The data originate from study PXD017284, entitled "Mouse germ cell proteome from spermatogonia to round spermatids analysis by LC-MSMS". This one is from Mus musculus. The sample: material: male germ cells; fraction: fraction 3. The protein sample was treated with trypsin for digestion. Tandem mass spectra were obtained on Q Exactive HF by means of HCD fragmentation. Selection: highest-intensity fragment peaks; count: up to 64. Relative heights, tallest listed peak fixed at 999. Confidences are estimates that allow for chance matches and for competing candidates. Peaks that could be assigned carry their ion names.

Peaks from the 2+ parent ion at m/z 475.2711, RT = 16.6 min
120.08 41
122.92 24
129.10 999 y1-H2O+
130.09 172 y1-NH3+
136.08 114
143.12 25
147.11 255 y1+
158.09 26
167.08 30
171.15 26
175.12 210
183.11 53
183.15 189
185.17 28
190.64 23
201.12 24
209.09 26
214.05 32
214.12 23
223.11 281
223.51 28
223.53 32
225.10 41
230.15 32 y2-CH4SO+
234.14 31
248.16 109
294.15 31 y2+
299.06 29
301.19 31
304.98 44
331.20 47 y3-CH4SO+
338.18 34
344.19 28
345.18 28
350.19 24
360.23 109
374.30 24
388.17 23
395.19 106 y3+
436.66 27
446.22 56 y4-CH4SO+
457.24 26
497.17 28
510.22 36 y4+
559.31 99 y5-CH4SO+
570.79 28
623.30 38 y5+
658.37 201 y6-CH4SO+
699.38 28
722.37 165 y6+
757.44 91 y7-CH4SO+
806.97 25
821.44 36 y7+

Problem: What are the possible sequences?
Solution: KVVLDTM[+15.9949]K, 99%